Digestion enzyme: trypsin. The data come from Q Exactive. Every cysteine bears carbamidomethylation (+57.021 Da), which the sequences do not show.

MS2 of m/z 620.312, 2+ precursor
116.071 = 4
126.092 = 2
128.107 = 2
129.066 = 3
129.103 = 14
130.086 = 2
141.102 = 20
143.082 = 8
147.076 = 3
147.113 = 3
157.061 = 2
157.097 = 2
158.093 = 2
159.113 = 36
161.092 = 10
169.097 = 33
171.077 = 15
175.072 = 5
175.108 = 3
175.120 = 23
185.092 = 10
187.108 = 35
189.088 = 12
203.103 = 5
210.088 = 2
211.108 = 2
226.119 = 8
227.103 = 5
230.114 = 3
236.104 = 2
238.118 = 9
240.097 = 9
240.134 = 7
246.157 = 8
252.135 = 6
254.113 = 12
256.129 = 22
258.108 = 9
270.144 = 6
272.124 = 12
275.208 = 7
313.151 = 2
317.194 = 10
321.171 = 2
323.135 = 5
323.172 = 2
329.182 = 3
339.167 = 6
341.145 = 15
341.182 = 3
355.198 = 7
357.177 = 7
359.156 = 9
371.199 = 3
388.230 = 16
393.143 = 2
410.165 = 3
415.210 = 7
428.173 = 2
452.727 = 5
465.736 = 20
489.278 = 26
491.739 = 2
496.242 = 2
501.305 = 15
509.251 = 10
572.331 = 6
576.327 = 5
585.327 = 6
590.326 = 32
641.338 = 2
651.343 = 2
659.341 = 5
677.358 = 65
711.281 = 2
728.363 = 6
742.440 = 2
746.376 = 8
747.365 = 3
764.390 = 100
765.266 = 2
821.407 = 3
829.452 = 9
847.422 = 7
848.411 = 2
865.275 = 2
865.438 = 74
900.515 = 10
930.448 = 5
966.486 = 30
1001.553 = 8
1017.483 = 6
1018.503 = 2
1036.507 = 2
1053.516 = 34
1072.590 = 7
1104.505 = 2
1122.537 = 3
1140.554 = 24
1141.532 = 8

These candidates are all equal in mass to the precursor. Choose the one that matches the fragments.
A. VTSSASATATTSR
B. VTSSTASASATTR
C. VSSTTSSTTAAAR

VSSTTSSTTAAAR, option C.

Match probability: 99%
Ion assignments:
mz,ion
143.082,internal AA
147.076,internal SS-CO
157.061,internal SS-H2O
158.093,y1-NH3
159.113,a2
161.092,internal ST-CO
169.097,b2-H2O
171.077,internal ST-H2O
175.072,internal SS
175.108,internal TT-CO
175.120,y1
185.092,internal TT-H2O
187.108,b2
189.088,internal ST
203.103,internal TT
246.157,y2
256.129,b3-H2O
317.194,y3
357.177,b4-H2O
388.230,y4
489.278,y5
590.326,y6
659.341,y7-H2O
677.358,y7
746.376,y8-H2O
747.365,y8-NH3
764.390,y8
847.422,y9-H2O
848.411,y9-NH3
865.438,y9
966.486,y10
1053.516,y11
1122.537,y12-H2O
1140.554,y12